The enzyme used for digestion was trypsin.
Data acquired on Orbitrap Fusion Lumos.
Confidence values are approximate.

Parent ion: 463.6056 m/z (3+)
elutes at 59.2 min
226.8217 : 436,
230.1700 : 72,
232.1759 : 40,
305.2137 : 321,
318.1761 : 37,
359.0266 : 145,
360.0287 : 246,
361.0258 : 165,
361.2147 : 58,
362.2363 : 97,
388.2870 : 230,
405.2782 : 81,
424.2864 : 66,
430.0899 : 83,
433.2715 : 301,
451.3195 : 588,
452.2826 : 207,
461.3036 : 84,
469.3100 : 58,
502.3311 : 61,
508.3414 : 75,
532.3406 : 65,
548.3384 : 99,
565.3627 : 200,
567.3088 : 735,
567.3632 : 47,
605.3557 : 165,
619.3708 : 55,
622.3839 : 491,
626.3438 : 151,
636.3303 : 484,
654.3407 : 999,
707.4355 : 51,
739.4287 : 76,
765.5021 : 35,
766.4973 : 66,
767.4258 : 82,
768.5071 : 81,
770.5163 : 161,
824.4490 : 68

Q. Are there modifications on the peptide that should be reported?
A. Yes, the following: a TMTpro tag on the N-terminus and a TMTpro tag on K7.

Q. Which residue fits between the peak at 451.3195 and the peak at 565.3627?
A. It works out to 114.0432, which fits asparagine (N) (residue mass 114.0429).

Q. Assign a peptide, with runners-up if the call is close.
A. [TMTpro]-FDSLGNK[TMTpro]
Confidence: 0.99

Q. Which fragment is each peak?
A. 451.3195 y1 +K[TMTpro] | 565.3627 y2 +N | 622.3839 y3 +G | 452.2826 b1 +[TMTpro]-F | 567.3088 b2 +D | 654.3407 b3 +S | 767.4258 b4 +L | 824.4490 b5 +G | 548.3384 y2-NH3 | 605.3557 y3-NH3 | 636.3303 b3-H2O | 424.2864 a1 | 626.3438 a3 | 739.4287 a4 | 305.2137 intact tag

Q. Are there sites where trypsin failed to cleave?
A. No missed cleavages.

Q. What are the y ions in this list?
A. y1, y2 and y3.

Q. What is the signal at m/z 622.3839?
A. At m/z 622.3839: y3, corresponding to the last 3 residues (GNK), charge 1+.

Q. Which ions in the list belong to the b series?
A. b1, b2, b3, b4 and b5.